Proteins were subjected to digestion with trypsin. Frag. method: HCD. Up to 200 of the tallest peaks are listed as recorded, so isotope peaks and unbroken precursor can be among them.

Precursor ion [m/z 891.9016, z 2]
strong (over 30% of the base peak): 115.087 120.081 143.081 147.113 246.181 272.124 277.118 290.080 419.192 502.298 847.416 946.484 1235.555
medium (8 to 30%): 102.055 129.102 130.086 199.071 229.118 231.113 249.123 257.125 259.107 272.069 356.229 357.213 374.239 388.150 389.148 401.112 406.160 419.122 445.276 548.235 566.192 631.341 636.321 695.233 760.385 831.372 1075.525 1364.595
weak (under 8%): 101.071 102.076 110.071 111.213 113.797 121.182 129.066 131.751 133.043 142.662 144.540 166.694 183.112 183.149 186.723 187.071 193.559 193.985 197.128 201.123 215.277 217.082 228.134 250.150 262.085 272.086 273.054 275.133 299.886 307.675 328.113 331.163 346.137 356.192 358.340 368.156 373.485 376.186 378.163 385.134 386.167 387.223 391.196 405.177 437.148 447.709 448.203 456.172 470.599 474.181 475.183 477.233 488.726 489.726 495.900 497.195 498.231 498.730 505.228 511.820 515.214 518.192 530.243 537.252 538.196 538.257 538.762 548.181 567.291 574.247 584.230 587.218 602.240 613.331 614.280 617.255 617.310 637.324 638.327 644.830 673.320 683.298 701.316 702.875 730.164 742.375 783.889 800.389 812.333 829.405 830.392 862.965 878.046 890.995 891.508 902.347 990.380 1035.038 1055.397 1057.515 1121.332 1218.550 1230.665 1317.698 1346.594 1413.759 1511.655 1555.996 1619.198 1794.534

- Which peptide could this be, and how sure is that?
  (+43.01)-VEFEC(+57.02)EVSEEGAQVK, probability 99%

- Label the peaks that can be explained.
    847.416 y8
  272.124 b2
  143.081 b1
  946.484 y9
  502.298 y5
  290.080 internal EC(+57.02)
  419.192 b3
  277.118 internal EF
  115.087 a1
  1235.555 y11
  246.181 y2
  120.081 imm. F
  147.113 y1
  1075.525 y10
  631.341 y6
  249.123 internal EF-CO
  760.385 y7
  548.235 b4
  229.118 internal EV
  357.213 y3-NH3
  374.239 y3
  259.107 internal EF-H2O
  389.148 internal C(+57.02)EV
  388.150 internal EFE-H2O
  130.086 y1-NH3
  401.112 internal EC(+57.02)E-H2O
  406.160 internal EFE
  566.192 internal EFEC(+57.02)
  1364.595 y12
  419.122 internal EC(+57.02)E
  257.125 internal GAQ
  445.276 y4
  129.102 y1-H2O
  102.055 imm. E
  356.229 y3-H2O
  199.071 internal SE-H2O
  272.069 internal EC(+57.02)-H2O
  201.123 internal EV-CO
  437.148 internal FEC(+57.02)
  391.196 a3
  829.405 y8-H2O
  133.043 imm. C(cam)
  101.071 imm. Q
  386.167 internal EGAQ
  1057.515 y10-H2O
  1511.655 y13
  262.085 internal EC(+57.02)-CO
  742.375 y7-H2O
  1346.594 y12-H2O
  613.331 y6-H2O
  129.066 internal GA
  217.082 internal SE
  356.192 internal GAQV
  228.134 internal QV
  518.192 internal EC(+57.02)EV
  830.392 y8-NH3
  187.071 internal EG

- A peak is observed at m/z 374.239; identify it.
  The ion observed at m/z 374.239 is y3. It represents the last 3 residues (QVK), charge 1+.

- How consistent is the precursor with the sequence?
  The expected m/z is 891.8962, making the error +6.1 ppm.